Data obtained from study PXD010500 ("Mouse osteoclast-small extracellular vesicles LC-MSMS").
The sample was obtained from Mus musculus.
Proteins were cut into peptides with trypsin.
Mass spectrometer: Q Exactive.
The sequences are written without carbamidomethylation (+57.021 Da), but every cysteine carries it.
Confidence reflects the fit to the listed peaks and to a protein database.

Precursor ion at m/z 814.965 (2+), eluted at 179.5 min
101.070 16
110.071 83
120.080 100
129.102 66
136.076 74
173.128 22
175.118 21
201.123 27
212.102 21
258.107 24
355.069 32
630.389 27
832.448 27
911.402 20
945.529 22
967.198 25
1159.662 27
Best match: EGAVLTLLSDIASALR (good)
Modifications: none
Molecular formula: C71H125N19O24
Share of listed intensity explained: 23%
Bond coverage: 6 of 15
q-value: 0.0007
Observed mass: 1627.915 Da
Order not fixed by the main ion series: E1-A3, V4-L5, T6-L7, S9-D10, I11-L15
Explained peaks:
101.070 16 ?
110.071 83 ?
120.080 100 ?
129.102 66 ?
136.076 74 ?
173.128 22 ?
175.118 21 y1
201.123 27 ?
212.102 21 ?
258.107 24 b3
355.069 32 ?
630.389 27 y6
832.448 27 y8
911.402 20 ?
945.529 22 y9
967.198 25 ?
1159.662 27 y11